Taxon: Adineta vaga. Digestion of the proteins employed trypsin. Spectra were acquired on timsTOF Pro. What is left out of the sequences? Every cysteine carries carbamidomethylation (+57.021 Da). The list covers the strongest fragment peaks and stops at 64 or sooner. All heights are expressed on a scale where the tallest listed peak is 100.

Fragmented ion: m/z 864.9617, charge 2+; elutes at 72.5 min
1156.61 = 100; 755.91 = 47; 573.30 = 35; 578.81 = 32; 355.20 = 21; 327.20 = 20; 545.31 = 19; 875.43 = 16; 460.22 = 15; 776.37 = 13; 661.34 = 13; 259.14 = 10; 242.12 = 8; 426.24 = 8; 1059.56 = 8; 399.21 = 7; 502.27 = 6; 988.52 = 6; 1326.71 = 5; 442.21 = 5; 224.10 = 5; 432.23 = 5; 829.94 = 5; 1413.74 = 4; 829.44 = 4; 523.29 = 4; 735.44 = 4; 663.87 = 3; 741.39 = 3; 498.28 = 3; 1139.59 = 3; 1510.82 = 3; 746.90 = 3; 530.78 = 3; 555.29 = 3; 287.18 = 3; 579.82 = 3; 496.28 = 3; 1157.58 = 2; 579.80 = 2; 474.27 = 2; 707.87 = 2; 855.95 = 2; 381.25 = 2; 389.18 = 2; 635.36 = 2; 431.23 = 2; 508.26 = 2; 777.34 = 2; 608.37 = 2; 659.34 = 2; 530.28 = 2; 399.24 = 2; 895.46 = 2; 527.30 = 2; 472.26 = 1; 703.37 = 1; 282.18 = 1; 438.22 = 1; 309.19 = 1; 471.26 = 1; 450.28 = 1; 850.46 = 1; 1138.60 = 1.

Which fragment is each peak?
399.21 = y3, 498.28 = y4, 661.34 = y5, 776.37 = y6, 875.43 = y7, 988.52 = y8, 1059.56 = y9, 530.28 = y9(2+), 1156.61 = y10, 578.81 = y10(2+), 635.36 = y11(2+), 1326.71 = y12, 663.87 = y12(2+), 1413.74 = y13, 755.91 = y14(2+), 829.44 = y15(2+), 460.22 = b5, 573.30 = b6, 741.39 = b8, 1138.60 = y10-H2O, 1139.59 = y10-NH3, 746.90 = y14-H2O(2+), 442.21 = b5-H2O, 555.29 = b6-H2O, 432.23 = a5, 545.31 = a6, 855.95 = precursor-H2O(2+), 224.10 = int(PSG-H2O), 242.12 = int(PSG), 282.18 = int(IPA), 355.20 = int(PSGI), 389.18 = int(FPSG), 659.34 = int(PALVDY), 829.94 = y15(2+) 13C

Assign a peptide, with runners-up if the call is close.
AFPSGIPALVDYVHSR
Certainty: firm, 99%

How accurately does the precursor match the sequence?
From the calculated m/z, 864.9570, an error of +5.4 ppm follows.